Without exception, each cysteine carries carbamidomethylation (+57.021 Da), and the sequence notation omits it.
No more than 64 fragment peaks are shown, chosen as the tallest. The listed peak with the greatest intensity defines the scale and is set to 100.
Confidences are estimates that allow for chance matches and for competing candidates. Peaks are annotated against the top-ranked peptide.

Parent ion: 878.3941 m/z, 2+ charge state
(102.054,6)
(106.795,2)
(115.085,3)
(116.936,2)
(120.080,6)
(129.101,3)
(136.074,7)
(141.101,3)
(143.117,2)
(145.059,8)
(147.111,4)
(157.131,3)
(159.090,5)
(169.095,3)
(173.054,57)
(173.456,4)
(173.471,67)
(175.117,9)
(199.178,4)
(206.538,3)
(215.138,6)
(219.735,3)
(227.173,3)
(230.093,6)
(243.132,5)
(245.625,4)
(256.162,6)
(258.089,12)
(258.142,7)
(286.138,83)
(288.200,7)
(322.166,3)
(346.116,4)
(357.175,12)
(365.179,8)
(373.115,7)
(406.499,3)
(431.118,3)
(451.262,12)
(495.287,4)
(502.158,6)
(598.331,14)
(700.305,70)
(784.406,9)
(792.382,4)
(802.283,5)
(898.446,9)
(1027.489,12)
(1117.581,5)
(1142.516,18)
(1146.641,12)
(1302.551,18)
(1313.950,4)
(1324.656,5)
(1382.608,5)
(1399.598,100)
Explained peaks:
102.05 Imm-E
120.08 Imm-F
136.07 Imm-Y
141.10 int AP-CO
145.06 a1
159.09 Imm-W
169.10 int AP
173.05 b1
175.12 y1
230.09 int PC-CO
258.09 int PC
258.14 a2
286.14 b2
288.20 y2
357.18 b3
373.12 int PCD
451.26 y3
502.16 int PCDE
598.33 y4
700.31 y10(2+)
784.41 y5
898.45 y6
1027.49 y7
1142.52 y8
1302.55 y9
1399.60 y10
Suggested sequence: [Carbamyl]-ELAPCDENWFYIR (prob. 0.90)
PTMs: carbamylation on the N-terminus
Calculated mass: 1754.7723 Da
Precursor error: +0.8 ppm
Intensity explained: 73%
Backbone bonds with an ion: 12 of 12
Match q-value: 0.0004
Source protein: Small ribosomal subunit protein eS19 (H4Q32_017626, A0ABQ8LX95)
Neutral mass: 1754.774 Da
Residues the ladder does not order: none

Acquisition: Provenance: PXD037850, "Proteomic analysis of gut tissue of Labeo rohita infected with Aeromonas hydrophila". Source organism: Labeo rohita. Recorded for this sample: material: intestine tissue; treatment: vehicle (PBS injection); time: 48 hours post infection. Proteins were subjected to digestion with trypsin. Spectra were recorded on Orbitrap Fusion using HCD fragmentation.